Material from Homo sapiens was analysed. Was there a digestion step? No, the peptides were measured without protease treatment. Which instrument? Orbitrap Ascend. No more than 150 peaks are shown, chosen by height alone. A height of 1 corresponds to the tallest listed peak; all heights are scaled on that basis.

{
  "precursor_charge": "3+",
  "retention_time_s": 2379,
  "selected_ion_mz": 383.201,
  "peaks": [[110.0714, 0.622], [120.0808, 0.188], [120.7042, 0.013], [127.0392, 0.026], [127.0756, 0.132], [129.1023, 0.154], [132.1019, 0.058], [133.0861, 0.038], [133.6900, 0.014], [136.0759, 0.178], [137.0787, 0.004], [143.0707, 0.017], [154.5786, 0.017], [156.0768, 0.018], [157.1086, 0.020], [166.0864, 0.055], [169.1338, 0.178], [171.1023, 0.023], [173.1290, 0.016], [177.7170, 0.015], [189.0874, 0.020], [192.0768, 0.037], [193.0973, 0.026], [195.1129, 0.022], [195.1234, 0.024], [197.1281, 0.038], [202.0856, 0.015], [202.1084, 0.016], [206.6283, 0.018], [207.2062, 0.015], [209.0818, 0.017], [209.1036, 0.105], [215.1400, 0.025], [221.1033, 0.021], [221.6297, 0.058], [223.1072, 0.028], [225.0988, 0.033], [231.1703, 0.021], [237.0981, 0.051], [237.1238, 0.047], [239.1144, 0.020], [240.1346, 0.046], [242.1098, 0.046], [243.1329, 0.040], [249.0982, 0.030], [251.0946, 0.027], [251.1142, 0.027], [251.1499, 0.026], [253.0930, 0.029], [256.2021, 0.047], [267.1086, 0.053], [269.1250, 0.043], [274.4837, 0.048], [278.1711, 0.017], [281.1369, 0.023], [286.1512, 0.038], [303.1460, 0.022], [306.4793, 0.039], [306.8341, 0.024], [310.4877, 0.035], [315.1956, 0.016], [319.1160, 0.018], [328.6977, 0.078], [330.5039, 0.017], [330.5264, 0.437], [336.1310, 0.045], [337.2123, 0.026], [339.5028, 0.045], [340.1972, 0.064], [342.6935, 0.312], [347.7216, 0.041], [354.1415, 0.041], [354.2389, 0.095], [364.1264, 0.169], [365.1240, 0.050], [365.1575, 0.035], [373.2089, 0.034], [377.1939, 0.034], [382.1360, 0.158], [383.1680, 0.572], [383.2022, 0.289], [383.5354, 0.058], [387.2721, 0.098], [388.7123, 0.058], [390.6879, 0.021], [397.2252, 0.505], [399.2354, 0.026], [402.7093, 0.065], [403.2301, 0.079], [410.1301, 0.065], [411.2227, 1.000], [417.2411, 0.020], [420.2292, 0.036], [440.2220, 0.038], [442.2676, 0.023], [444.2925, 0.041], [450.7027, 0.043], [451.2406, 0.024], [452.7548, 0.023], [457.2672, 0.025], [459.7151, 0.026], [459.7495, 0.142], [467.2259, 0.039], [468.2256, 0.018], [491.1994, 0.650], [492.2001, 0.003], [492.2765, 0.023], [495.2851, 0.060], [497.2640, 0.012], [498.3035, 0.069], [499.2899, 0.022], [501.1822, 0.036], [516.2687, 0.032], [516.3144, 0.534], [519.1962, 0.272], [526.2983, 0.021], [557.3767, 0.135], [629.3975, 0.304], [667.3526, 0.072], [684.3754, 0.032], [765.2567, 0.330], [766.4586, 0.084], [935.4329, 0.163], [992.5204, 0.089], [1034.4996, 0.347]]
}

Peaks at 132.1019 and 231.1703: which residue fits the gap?
Subtraction gives 99.0684, which matches the residue mass of valine (V) (99.0684).

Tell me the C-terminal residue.
L/I, leucine or isoleucine.

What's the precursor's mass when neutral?
That works out to 1146.581 Da: (m/z − 1.00728) × 3.

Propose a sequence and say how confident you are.
HEDHLERVL, almost certain, 99%

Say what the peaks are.
491.1994 [a4] | 110.0714 [immonium H] | 516.3144 [y4] | 629.3975 [y5] | 383.2022 [prec³⁺] | 519.1962 [b4] | 364.1264 [b3-H2O] | 382.1360 [EDH internal] | 387.2721 [y3] | 992.5204 [y8-H2O] | 766.4586 [y6] | 498.3035 [y4-H2O] | 383.5354 [prec³⁺ M+1] | 132.1019 [y1] | 267.1086 [b2] | 450.7027 [b7-NH3²⁺] | 354.1415 [a3] | 501.1822 [b4-H2O] | 377.1939 [prec-H2O³⁺] | 249.0982 [b2-H2O] | 251.0946 [b4-H2O²⁺] | 399.2354 [LER internal] | 499.2899 [y4-NH3] | 231.1703 [y2] | 239.1144 [a2] | 492.2001 [a4 M+1]

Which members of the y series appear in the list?
y1, y2, y3, y4, y5 and y6.

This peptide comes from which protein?
Exosome complex component RRP41 (EXOSC4, Q9NPD3), residues 206 to 214.

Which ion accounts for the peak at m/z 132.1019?
m/z 132.1019 is identified as y1, representing the last residue (L), charge 1+.